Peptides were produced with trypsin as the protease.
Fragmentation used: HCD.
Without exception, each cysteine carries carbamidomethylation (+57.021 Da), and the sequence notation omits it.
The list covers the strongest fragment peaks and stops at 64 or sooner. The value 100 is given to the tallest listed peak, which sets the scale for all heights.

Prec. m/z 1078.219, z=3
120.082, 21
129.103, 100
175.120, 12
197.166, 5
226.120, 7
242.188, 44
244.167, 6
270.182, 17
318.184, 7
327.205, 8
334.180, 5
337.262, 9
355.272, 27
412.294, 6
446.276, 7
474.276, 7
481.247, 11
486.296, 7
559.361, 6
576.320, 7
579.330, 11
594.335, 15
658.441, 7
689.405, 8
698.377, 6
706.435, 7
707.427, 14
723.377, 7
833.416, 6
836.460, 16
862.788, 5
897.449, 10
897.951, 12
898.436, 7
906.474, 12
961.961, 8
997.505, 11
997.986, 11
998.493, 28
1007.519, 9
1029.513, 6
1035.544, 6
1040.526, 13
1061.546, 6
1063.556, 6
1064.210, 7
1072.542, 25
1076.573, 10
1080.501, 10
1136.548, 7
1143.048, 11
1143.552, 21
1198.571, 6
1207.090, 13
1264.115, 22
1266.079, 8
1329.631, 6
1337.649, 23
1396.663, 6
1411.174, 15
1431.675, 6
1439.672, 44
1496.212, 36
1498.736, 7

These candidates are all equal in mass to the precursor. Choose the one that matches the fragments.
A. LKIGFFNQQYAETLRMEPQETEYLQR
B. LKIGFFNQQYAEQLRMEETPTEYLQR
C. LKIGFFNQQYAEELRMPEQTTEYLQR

LKIGFFNQQYAEQLRMEETPTEYLQR, labeled B.

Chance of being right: 99%
Matched peaks: 1439.672 -> y23^2+, 242.188 -> b2, 1496.212 -> y24^2+, 355.272 -> b3, 1072.542 -> prec-NH3^3+, 1337.649 -> y21^2+, 1264.115 -> y20^2+, 120.082 -> imm F, 1143.552 -> y18^2+ 13C, 1411.174 -> y22^2+, 1040.526 -> b17-NH3^2+, 1207.090 -> y19^2+, 897.951 -> y14^2+ 13C, 906.474 -> y7, 175.120 -> y1, 1143.048 -> y18^2+, 997.505 -> y16^2+, 579.330 -> y4, 897.449 -> y14^2+, 1076.573 -> b9, 1007.519 -> y8, 337.262 -> b3-H2O, 961.961 -> y15^2+, 689.405 -> b6-NH3, 318.184 -> internal IGF, 1136.548 -> y9, 446.276 -> internal KIGF, 706.435 -> b6, 1198.571 -> y19-NH3^2+, 559.361 -> b5, 412.294 -> b4, 833.416 -> y13^2+, 1396.663 -> y11